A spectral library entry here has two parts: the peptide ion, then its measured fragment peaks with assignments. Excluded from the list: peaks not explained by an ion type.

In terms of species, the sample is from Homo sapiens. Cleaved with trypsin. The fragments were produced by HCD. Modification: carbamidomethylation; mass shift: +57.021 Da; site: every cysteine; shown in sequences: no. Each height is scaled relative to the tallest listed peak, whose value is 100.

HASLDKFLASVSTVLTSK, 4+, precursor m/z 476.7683
"147.112","56" <y1+>
"159.113","34" <int. SV-CO>
"161.092","25" <int. ST-CO>
"171.076","18" <int. ST-H2O>
"173.128","61" <int. SL-CO>
"181.108","21" <a2+>
"185.128","14" <int. LA>
"185.165","18" <int. VL-CO>
"187.107","13" <int. SV>
"189.087","26" <int. ST>
"201.123","27" <int. SL>
"209.103","86" <b2+>
"213.159","13" <int. VL>
"216.134","24" <y2-H2O+>
"233.164","24" <int. FL-CO>
"234.145","68" <y2+>
"261.159","29" <int. FL>
"335.191","89" <y3+>
"345.176","8" <int. ASVS>
"430.265","19" <y4-H2O+>
"448.276","100" <y4+>
"524.244","32" <b5+>
"526.778","7" <b10-H2O++>
"547.346","54" <y5+>
"648.392","43" <y6+>
"652.339","10" <b6+>
"735.423","38" <y7+>
"781.392","9" <b7-H2O+>
Confidence in the match: 99%